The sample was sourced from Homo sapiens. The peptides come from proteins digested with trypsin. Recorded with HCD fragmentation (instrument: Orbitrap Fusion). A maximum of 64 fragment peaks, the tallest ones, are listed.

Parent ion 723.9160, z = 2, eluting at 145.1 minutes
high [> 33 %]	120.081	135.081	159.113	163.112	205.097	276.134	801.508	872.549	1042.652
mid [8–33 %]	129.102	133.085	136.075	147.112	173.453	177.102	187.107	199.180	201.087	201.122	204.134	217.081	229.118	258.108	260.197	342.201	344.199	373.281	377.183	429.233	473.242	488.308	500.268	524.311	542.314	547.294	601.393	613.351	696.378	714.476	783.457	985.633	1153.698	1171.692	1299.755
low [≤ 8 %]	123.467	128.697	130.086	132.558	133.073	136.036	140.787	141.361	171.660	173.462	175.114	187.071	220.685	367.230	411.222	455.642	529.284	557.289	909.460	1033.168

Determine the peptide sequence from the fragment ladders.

The precursor ion (m/z 723.9160, charge 2+) has a neutral mass of 1445.817 Da.

Here is the y series, read from the C-terminus and starting from water plus a proton (19.018):
y1 147.112: +128.094 = K
y2 260.197: +113.085 = L/I
y3 373.281: +113.084 = L/I
y4 488.308: +115.027 = D
y5 601.393: +113.085 = L/I
y6 714.476: +113.083 = L/I
y7 801.508: +87.032 = S
y8 872.549: +71.041 = A
y9 985.633: +113.084 = L/I
y10 1042.652: +57.019 = G
y11 1171.692: +129.040 = E
y(n) 1299.755: +128.063 = a gap that may be Q, or A + G (this step gives no order)
The last y ion falls 147.07 short of MH+, which corresponds to F

b ions, from the N-terminus, starting at a proton (1.007):
b2 205.097: +204.090 = a gap that may be F + G (this step gives no order)
b3 276.134: +71.037 = A

Between the cleavages of b 205.097 and y 1299.755, by the precursor mass: 57.02 = G

Peptide matched to the spectrum: FGAEGLASLLDILK, computed mass 1445.813 Da. Telling L from I takes more than these masses.

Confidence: 99%
Explained peaks:
120.081  F immonium
129.102  y1-H2O
130.086  y1-NH3
147.112  y1
177.102  a2
187.071  internal EG
201.087  internal AE
201.122  internal SL
205.097  b2
229.118  internal LD
258.108  internal GAE
260.197  y2
276.134  b3
342.201  internal LLD
373.281  y3
429.233  internal SLLD
488.308  y4
601.393  y5
613.351  y12-NH3^2
714.476  y6
801.508  y7
872.549  y8
985.633  y9
1042.652  y10
1171.692  y11
1299.755  y13